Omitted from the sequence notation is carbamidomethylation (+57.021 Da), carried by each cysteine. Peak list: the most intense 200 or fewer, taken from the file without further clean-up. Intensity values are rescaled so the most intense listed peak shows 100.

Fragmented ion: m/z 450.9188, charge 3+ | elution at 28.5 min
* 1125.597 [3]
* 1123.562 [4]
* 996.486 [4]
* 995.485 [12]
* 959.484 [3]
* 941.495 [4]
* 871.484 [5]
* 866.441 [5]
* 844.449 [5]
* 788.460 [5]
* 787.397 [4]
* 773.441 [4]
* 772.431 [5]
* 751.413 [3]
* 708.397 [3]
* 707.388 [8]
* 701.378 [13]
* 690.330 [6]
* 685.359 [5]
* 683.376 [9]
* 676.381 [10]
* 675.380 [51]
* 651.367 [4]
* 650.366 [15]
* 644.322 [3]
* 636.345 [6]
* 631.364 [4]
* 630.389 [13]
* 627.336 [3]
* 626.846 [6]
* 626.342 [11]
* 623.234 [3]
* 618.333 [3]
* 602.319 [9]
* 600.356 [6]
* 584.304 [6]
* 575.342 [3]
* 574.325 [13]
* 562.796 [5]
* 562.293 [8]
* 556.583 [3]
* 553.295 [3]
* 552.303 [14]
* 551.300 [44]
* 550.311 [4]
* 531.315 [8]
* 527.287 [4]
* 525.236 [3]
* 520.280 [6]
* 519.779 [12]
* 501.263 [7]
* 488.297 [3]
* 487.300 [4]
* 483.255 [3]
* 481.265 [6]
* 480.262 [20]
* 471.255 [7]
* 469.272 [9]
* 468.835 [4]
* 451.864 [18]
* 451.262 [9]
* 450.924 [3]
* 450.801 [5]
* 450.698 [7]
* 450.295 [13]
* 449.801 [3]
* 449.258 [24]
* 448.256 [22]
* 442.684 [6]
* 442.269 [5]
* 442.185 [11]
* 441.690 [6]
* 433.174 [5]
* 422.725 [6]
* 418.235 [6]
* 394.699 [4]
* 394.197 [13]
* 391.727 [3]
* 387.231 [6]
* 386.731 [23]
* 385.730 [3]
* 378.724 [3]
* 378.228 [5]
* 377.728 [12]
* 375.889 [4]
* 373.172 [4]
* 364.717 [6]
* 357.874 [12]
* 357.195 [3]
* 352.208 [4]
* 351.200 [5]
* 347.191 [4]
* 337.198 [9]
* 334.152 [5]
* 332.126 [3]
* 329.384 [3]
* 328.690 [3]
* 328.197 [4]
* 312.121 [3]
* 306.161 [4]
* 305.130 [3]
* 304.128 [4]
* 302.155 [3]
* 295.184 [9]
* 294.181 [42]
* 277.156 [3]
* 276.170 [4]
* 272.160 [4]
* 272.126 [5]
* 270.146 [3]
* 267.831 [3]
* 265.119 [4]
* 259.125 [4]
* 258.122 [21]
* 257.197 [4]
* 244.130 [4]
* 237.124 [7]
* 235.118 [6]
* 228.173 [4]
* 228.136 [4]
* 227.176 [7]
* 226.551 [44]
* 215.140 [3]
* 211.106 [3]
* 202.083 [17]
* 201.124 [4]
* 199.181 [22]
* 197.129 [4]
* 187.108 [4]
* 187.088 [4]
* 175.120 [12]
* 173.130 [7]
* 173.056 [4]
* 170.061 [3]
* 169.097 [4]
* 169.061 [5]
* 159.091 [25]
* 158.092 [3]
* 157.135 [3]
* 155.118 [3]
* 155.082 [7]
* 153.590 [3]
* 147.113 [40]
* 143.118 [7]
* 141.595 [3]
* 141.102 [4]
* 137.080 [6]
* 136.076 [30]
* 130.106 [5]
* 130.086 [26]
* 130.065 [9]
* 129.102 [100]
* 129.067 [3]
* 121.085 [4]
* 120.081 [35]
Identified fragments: 120.081: imm F, 121.085: imm F 13C, 129.102: y(1)-H2O, 130.086: y(1)-NH3, 130.106: y(1)-H2O 13C, 147.113: y(1), 159.091: imm W, 228.173: b(2), 272.160: int. TVA, 276.170: y(2)-H2O, 277.156: y(2)-NH3, 294.181: y(2), 295.184: y(2) 13C, 351.200: b(6)^2, 357.195: int. VAW, 373.172: int. KED, 391.727: b(7)-H2O^2, 480.262: y(3), 481.265: y(3) 13C, 501.263: int. KKED, 551.300: y(4), 552.303: y(4) 13C, 553.295: y(9)-H2O^2, 562.293: y(9)^2, 562.796: y(9)^2 13C, 626.342: y(10)^2, 626.846: y(10)^2 13C, 650.366: y(5), 651.367: y(5) 13C, 683.376: b(6)-H2O, 701.378: b(6), 751.413: y(6), 866.441: y(7), 871.484: b(8), 995.485: y(8), 996.486: y(8) 13C, 1123.562: y(9)
Best candidate: VKKEDTVAWFK [near certain]
PTMs: none | Molecular formula: C64H99N15O17 | Precursor error: +0.2 ppm | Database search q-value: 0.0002 | Source protein: 60S ribosomal protein L11 (FOMPIDRAFT_1159520, S8FXH3) | Location: 157-167 | Precursor neutral mass: 1349.735 Da | Order not shown by the fragments: none
Another precursor seems to contribute: SNIPPHAFGASVR, 3+, precursor 451.57. Ions: 175.120: y(1), 202.083: b(2), 636.345: y(6), 707.388: y(7), 844.449: y(8), 941.495: y(9)

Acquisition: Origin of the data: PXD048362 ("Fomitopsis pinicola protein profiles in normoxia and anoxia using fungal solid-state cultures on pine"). The biological source of the sample is Fomitopsis pinicola. The peptides result from digestion with trypsin. These spectra were measured on Orbitrap Exploris 480.